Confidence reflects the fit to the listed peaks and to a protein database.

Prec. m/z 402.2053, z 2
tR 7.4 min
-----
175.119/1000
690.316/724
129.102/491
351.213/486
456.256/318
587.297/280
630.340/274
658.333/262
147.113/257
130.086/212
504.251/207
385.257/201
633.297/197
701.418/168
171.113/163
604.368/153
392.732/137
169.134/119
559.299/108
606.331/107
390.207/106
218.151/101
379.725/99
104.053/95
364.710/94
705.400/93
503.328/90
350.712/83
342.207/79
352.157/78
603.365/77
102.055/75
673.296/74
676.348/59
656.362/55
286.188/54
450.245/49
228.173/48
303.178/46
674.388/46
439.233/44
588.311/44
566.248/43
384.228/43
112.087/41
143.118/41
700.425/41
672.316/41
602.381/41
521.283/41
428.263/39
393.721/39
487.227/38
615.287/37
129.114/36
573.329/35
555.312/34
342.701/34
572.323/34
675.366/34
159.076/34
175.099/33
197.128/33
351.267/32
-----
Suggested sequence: LGENSGAR
P(correct): 99%
Modifications: none | Formula: C31H54N12O13 | Calculated monoisotopic mass: 802.3933 Da | Cleavages seen: 6 of 7 | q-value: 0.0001 | Protein: site-specific DNA-methyltransferase (adenine-specific) (Amuc_1915, B2UNL2) | Residues: 133-140 | Order taken from the database: G6-A7
Peak assignments:
175.119 y1
303.178 y3
390.207 y4
504.251 y5
633.297 y6
690.316 y7
171.113 b2
487.227 y5-NH3
615.287 y6-H2O
673.296 y7-NH3
143.118 a2
102.055 imm(E)
112.087 imm(R-NH3)
129.114 imm(R)

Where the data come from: The sample originates from Akkermansia muciniphila ATCC BAA-835. Conditions of this sample: strain: MucT (ATCC BAA-835); material: cells; medium: basal medium; treatment: vehicle control; time: 21 h. Digestion of the proteins employed trypsin. Tandem mass spectra were obtained on Orbitrap Exploris 480 by means of HCD fragmentation.